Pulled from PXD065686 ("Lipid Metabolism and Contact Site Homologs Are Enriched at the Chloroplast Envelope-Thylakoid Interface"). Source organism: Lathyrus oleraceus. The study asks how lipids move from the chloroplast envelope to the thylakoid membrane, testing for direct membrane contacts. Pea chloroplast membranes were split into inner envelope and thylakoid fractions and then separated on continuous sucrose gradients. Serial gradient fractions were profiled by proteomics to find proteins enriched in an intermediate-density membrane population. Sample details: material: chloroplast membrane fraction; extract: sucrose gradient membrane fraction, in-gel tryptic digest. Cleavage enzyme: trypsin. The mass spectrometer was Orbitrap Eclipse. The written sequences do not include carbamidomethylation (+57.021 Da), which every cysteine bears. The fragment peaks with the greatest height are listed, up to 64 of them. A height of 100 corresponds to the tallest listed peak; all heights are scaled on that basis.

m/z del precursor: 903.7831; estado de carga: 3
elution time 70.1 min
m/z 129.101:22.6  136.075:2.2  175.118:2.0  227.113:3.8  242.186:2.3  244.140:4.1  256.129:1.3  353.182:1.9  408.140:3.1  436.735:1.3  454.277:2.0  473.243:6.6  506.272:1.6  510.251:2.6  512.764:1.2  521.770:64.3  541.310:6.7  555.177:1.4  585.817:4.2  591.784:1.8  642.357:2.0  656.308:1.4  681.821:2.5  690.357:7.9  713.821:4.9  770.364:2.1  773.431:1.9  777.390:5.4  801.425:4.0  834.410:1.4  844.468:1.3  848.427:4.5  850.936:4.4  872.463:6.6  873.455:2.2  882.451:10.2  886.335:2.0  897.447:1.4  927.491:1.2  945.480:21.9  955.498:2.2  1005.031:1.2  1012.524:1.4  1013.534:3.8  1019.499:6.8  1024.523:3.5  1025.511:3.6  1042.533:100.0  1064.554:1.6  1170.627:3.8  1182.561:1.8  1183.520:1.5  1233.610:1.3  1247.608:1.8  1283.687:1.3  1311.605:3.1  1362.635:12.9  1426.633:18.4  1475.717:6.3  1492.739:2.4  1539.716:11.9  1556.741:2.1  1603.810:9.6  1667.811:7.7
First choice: SRPLSPYAM(ox)YEDLKPPASPSPSFR [confident]
Modified residues: oxidation on M9 | Formula: C122H185N31O37S | Monoisotopic mass: 2708.3268 Da | Precursor mass error: +0.2 ppm | Share of listed intensity explained: 88%
Interpreted peaks: 136.075: immonium Y, 175.118: y1, 227.113: b2-NH3, 242.186: internal LK, 244.140: b2, 256.129: internal PAS, 353.182: internal PPAS, 408.140: internal YED, 436.735: b8++, 454.277: b4, 473.243: y9++, 506.272: y4, 510.251: b9++, 512.764: y10-H2O++, 521.770: y10++, 541.310: b5, 555.177: internal M(ox)YED, 585.817: y11++, 591.784: b10++, 642.357: y12++, 656.308: b11++, 690.357: y6, 713.821: b12++, 770.364: b13++, 773.431: a7, 777.390: y7, 801.425: b7, 834.410: b14++, 844.468: a8, 848.427: y8, 872.463: b8, 882.451: parent-CH4SO+++, 945.480: y9, 955.498: b9-CH4SO, 1019.499: b9, 1024.523: y10-H2O, 1025.511: y10-NH3, 1042.533: y10, 1170.627: y11, 1182.561: b10, 1233.610: y22++, 1247.608: b11-CH4SO, 1311.605: b11, 1362.635: b12-CH4SO, 1426.633: b12, 1475.717: b13-CH4SO, 1539.716: b13, 1603.810: b14-CH4SO, 1667.811: b14